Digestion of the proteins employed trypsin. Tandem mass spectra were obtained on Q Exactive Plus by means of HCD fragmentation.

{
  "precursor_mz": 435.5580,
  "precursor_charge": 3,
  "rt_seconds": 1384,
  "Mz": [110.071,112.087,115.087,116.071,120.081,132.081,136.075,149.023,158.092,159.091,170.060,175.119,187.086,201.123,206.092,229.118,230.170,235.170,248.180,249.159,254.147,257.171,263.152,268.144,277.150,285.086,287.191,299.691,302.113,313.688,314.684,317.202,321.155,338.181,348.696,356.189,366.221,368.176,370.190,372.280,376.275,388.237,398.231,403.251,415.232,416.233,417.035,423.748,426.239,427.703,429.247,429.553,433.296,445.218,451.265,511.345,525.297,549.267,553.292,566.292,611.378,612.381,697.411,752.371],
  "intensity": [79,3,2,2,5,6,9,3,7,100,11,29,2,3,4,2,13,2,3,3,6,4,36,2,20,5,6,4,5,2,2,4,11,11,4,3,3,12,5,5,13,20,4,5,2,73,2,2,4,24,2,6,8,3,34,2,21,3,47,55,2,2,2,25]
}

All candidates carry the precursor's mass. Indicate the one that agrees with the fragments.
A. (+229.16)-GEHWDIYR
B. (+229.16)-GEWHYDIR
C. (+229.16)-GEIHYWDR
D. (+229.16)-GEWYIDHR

A fits best. Matched b and y ions stand at 12 for A, 6 for B, 5 for C and 4 for D.

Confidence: 99%
Annotated peaks: 110.071 = H immonium, 112.087 = R-NH3 immonium, 136.075 = Y immonium, 158.092 = y_1-NH3, 159.091 = W immonium, 175.119 = y_1, 201.123 = internal DI-CO, 229.118 = internal DI, 230.170 = whole tag, 268.144 = b_3-H2O²⁺, 277.150 = b_3²⁺, 287.191 = b_1, 302.113 = internal WD, 321.155 = y_2-NH3, 338.181 = y_2, 368.176 = y_5-NH3²⁺, 370.190 = b_4²⁺, 388.237 = a_2, 416.233 = b_2, 427.703 = b_5²⁺, 429.553 = prec-H2O³⁺, 445.218 = y_6²⁺, 451.265 = y_3, 525.297 = a_3, 549.267 = y_4-NH3, 553.292 = b_3, 566.292 = y_4, 752.371 = y_5